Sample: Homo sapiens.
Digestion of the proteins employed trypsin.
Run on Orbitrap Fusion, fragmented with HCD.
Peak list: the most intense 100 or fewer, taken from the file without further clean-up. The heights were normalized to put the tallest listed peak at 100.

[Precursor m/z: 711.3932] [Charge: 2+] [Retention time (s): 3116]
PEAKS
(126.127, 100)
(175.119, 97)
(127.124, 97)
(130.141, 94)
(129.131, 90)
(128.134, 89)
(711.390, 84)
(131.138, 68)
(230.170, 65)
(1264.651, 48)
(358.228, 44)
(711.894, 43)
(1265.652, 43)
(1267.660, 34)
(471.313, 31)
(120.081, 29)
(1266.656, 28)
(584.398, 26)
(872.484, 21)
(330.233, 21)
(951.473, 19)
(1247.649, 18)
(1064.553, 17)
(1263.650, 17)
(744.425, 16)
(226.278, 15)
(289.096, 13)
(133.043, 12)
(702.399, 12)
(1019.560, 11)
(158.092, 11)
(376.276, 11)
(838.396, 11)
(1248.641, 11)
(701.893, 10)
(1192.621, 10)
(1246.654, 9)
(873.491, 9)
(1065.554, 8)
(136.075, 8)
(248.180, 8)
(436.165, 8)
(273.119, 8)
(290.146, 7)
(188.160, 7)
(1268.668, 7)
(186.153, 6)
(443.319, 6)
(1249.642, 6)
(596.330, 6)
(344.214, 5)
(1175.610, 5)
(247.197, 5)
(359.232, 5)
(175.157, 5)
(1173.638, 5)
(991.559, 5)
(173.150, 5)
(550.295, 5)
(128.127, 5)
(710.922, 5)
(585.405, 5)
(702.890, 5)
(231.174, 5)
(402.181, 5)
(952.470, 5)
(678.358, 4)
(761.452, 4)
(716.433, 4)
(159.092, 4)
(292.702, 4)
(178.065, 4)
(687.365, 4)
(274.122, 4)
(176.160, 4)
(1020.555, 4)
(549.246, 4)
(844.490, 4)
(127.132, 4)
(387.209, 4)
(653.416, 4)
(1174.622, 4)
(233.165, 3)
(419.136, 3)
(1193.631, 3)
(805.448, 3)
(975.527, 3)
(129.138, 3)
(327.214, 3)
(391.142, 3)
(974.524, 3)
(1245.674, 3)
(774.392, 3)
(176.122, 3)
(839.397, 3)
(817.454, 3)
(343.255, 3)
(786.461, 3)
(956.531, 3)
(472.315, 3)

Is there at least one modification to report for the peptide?
Yes; a TMT 6/10/11-plex tag on the N-terminus and carbamidomethylation on C4.

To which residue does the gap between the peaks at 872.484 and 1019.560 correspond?
A residue mass of 147.068, that of phenylalanine (F), matches the observed gap of 147.076.

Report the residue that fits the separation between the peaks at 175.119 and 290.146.
Gap 115.027: aspartate (D), residue mass 115.027.

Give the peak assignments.
175.119 [y1 +R], 290.146 [y2 +D], 550.295 [y4 +FI], 678.358 [y5 +Q], 838.396 [y6 +C(cam)], 951.473 [y7 +L], 1064.553 [y8 +I], 358.228 [b1 +(tmt)-Q], 471.313 [b2 +I], 584.398 [b3 +L], 744.425 [b4 +C(cam)], 872.484 [b5 +Q], 1019.560 [b6 +F], 1247.649 [b8 +ID], 158.092 [y1-NH3], 273.119 [y2-NH3], 330.233 [a1], 443.319 [a2], 716.433 [a4], 844.490 [a5], 991.559 [a6], 702.399 [parent-H2O²⁺], 711.390 [parent²⁺], 274.122 [int. LC(cam)], 289.096 [int. C(cam)Q], 387.209 [int. ILC(cam)], 402.181 [int. LC(cam)Q], 436.165 [int. C(cam)QF], 549.246 [int. LC(cam)QF], 120.081 [Imm-F], 133.043 [Imm-C(cam)], 230.170 [cleaved tag], 126.127 [tag reporter], 127.124 [tag reporter], 127.132 [tag reporter], 128.127 [tag reporter], 128.134 [tag reporter], 129.131 [tag reporter], 129.138 [tag reporter], 130.141 [tag reporter], 131.138 [tag reporter], 176.122 [y1 isotope], 231.174 [cleaved tag isotope], 359.232 [b1 isotope], 472.315 [b2 isotope], 585.405 [b3 isotope], 711.894 [parent²⁺ isotope], 839.397 [y6 isotope], 873.491 [b5 isotope], 952.470 [y7 isotope], 1020.555 [b6 isotope], 1065.554 [y8 isotope]

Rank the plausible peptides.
{"(tmt)-QILC(cam)QFIDR": "secure"}